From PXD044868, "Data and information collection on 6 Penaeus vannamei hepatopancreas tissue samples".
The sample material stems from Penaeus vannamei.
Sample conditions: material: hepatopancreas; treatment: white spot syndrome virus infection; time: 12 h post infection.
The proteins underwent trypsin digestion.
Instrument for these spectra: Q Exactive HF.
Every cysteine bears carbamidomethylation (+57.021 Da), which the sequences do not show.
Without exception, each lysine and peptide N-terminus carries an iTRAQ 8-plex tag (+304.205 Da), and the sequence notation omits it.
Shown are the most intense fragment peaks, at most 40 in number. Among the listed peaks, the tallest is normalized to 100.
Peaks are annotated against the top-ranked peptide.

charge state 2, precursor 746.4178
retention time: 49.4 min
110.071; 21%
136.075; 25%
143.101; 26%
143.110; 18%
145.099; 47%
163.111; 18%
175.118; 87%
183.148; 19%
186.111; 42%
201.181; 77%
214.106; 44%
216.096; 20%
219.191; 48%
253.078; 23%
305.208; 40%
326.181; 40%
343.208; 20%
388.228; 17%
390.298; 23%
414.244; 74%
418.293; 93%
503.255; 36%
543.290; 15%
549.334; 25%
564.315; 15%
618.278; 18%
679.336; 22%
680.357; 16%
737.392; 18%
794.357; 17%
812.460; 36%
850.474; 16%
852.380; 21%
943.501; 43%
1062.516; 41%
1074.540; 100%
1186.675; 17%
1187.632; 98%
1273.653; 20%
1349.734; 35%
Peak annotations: 175.118 [y1] | 343.208 [y3] | 414.244 [y4] | 543.290 [y5] | 812.460 [y8] | 943.501 [y9] | 1074.540 [y10] | 418.293 [b1] | 549.334 [b2] | 737.392 [b4] | 850.474 [b5] | 326.181 [y3-NH3] | 390.298 [a1]
Best hit: IMMGLVEAPAR (confidence 99%)
Calculated mass: 1490.8256 Da
Bonds covered: 9 of 10
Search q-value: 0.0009
Observed mass: 1490.821 Da
Residues the ladder does not order: P9-A10